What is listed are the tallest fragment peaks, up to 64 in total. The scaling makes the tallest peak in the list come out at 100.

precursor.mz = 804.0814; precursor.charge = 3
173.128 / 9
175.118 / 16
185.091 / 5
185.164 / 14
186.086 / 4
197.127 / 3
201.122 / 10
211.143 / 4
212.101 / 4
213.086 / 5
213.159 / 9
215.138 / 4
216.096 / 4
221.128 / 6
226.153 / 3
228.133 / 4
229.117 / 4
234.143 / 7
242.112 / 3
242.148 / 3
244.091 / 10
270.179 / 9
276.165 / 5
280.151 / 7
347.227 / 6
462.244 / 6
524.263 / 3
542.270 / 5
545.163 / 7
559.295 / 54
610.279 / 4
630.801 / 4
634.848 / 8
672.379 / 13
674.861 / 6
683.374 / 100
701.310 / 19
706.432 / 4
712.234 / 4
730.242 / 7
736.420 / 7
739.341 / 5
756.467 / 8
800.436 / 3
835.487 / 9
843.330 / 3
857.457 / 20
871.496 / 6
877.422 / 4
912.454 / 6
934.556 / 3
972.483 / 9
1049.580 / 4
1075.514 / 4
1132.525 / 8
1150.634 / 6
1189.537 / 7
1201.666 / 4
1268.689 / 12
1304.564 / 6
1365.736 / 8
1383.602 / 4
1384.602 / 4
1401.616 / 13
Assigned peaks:
226.15,b2
234.14,y2
347.23,y3
630.80,b11 2+
736.42,y6
835.49,y7
877.42,y16-H2O 2+
912.45,b8
934.56,y8
1049.58,y9
1075.51,b9
1150.63,y10
Suggested sequence: KPLHYASDYGQTDVVEFLISK
Certainty: 0.90
Matched intensity: 11%
Backbone bonds with an ion: 10 of 20
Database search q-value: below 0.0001
Protein's organism: Sparus aurata
Observed mass: 2409.222 Da
Order taken from the database: K1-P2, L3-D8, G10-Q11, E16-L18, S20-K21

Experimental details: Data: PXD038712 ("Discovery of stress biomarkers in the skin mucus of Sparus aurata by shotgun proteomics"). Sample source (organism): Sparus aurata. Sample conditions: material: skin mucus; treatment: hypoxia. Digest: trypsin. MS used: Q Exactive.